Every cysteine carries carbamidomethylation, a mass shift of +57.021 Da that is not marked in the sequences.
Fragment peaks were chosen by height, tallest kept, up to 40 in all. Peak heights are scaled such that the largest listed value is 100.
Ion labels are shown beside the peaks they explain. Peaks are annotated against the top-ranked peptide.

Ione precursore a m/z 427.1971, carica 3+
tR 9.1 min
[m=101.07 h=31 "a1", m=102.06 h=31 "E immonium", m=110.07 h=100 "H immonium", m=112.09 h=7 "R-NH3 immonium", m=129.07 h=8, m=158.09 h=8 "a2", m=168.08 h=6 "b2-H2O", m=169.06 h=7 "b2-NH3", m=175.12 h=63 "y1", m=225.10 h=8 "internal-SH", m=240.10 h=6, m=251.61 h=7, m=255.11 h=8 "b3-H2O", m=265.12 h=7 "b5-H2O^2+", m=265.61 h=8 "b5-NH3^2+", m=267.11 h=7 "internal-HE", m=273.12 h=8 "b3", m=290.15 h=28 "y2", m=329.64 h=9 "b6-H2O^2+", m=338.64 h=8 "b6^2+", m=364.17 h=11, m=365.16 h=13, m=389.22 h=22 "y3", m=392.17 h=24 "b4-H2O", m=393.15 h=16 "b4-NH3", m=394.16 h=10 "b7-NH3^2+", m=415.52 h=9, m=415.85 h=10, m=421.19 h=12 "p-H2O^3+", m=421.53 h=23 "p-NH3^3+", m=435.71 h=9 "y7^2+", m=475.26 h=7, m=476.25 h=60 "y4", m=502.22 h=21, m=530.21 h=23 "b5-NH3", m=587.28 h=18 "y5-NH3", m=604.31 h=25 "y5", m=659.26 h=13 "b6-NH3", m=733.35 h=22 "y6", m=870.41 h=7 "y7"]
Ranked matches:
1. QGSHHEQSVDR (high)
Explained intensity: 87%; Organism: Homo sapiens; Order taken from the database: Q1-S3

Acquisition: The sample was prepared from Homo sapiens. The protease here was trypsin. The measurements were made on Q Exactive HF.